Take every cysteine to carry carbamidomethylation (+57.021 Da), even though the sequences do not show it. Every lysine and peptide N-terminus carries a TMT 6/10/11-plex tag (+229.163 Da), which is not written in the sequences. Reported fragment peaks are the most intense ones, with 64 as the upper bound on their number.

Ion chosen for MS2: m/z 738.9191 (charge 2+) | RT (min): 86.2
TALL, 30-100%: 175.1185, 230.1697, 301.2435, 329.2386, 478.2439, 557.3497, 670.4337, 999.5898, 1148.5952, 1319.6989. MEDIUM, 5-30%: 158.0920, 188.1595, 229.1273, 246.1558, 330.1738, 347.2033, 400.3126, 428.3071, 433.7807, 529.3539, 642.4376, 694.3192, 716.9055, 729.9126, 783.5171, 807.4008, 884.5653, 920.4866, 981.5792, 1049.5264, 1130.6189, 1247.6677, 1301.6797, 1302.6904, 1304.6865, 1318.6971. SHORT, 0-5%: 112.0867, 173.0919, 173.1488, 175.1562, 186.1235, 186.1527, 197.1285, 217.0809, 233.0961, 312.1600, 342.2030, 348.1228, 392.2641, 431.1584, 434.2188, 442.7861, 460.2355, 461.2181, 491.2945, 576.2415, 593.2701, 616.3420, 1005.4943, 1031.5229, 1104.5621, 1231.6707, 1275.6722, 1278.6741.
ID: VVEILTDMTAR
Probability: 0.99
Mods: only the fixed ones; Chemical formula: C61[13C]4H114N15[15N]O20S; Cleavages seen: 10 of 10; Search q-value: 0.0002; Protein: Growth factor receptor-bound protein 10 (Grb10, Q60760); Location: 209-219; Observed mass: 1475.824 Da
Fragment annotation: imm. R-17 (112.0867); y1-17 (158.0920); int. TA (173.0919); y1 (175.1185); int. TD (217.0809); y2-17 (229.1273); cleaved tag (230.1697); int. MT (233.0961); y2 (246.1558); a1 (301.2435); b1 (329.2386); y3-17 (330.1738); int. VEI (342.2030); y3 (347.2033); int. TDM (348.1228); a2 (400.3126); b2 (428.3071); y4-18 (460.2355); y4-17 (461.2181); y4 (478.2439); a3 (529.3539); b3 (557.3497); y5-17 (576.2415); y5 (593.2701); a4 (642.4376); b4 (670.4337); y6 (694.3192); precursor-18^2 (729.9126); b5 (783.5171); y7 (807.4008); b6 (884.5653); y8 (920.4866); b7-18 (981.5792); b7 (999.5898); y9-18 (1031.5229); y9 (1049.5264); y10 (1148.5952); b9 (1231.6707)

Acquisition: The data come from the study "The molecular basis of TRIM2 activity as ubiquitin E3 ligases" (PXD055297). The study's record names Homo sapiens and Mus musculus. Recorded for this sample: method: TMT isobaric labelling, high pH reversed-phase fractionation, nanoLC-MS/MS DDA; fraction: fraction 3. The proteins were cleaved with trypsin. MS2 fragmentation method: HCD.